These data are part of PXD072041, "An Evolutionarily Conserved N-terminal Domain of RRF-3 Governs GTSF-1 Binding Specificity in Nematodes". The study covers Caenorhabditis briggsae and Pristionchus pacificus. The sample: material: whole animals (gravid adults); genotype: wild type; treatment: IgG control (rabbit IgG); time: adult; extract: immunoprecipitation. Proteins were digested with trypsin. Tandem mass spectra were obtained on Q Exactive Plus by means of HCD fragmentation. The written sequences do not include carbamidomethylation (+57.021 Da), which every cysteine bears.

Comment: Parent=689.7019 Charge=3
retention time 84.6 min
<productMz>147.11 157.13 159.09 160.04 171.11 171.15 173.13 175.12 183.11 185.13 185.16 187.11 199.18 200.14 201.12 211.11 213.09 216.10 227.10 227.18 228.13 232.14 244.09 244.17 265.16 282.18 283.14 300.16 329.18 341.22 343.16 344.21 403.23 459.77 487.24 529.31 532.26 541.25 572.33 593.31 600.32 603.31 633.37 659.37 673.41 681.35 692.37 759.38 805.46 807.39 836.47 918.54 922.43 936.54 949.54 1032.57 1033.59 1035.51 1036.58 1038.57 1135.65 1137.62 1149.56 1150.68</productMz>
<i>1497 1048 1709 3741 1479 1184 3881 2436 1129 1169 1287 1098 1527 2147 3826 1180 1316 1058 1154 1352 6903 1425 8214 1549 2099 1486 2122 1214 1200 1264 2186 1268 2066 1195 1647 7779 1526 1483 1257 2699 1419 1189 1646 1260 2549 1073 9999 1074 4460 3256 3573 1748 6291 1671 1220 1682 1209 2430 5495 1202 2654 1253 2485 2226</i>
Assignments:
- 175.12: y1
- 529.31: y5
- 265.16: y5(2+)
- 807.39: y7
- 922.43: y8
- 1035.51: y9
- 1149.56: y10
- 593.31: b5
- 692.37: b6
- 805.46: b7
- 403.23: b7(2+)
- 918.54: b8
- 459.77: b8(2+)
- 1032.57: b9
- 341.22: internal IQV
- 343.16: internal NLD
Putative peptide: VHDIQVLLNLDDYPASVR
Confidence: 0.99
Mods: none | Formula: C92H147N25O29 | Monoisotopic mass: 2066.0797 Da | Precursor error: +2.0 ppm | Intensity explained: 36% | Cleavages seen: 9 of 17 | Species: Pristionchus pacificus